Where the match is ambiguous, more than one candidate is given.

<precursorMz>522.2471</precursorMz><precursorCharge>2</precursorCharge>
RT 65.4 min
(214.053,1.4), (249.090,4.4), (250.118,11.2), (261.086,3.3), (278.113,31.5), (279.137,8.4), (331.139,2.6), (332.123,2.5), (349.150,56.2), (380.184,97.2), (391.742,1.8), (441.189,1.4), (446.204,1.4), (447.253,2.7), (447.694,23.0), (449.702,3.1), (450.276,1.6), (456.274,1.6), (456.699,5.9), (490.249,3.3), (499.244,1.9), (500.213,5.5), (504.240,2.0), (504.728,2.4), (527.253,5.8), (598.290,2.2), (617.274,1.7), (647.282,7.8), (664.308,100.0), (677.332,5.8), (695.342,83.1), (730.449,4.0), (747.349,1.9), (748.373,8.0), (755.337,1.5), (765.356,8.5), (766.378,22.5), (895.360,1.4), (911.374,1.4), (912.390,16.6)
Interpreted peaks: 279.137 [y2 +M[+15.9949]L], 380.184 [y3 +T], 527.253 [y4 +F], 598.290 [y5 +A], 695.342 [y6 +P], 766.378 [y7 +A], 278.113 [b2 +NY], 349.150 [b3 +A], 446.204 [b4 +P], 664.308 [b6 +AF], 765.356 [b7 +T], 912.390 [b8 +M[+15.9949]], 677.332 [y6-18], 748.373 [y7-18], 261.086 [b2-17], 331.139 [b3-18], 332.123 [b3-17], 500.213 [b5-17], 647.282 [b6-17], 747.349 [b7-18], 895.360 [b8-17], 250.118 [a2], 490.249 [precursor-64^2+], 249.090 [int(TM[+15.9949])]
Peptide candidates:
#1 NYAPAFTM[+15.9949]L (prob. 99%)
Calculated mass: 1042.4794 Da; Precursor mass error: +0.3 ppm; Share of listed intensity explained: 90%; Measured neutral mass: 1042.480 Da; Stretches of unproven order: N1-Y2

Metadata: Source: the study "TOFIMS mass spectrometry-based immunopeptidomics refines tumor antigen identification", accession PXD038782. The sample was sourced from Homo sapiens. The sample: extract: HLA ligand immunoaffinity purification; method: Orbitrap Fusion Lumos DDA. Measurement was carried out with no protease digestion. Fragment ions were generated by CID.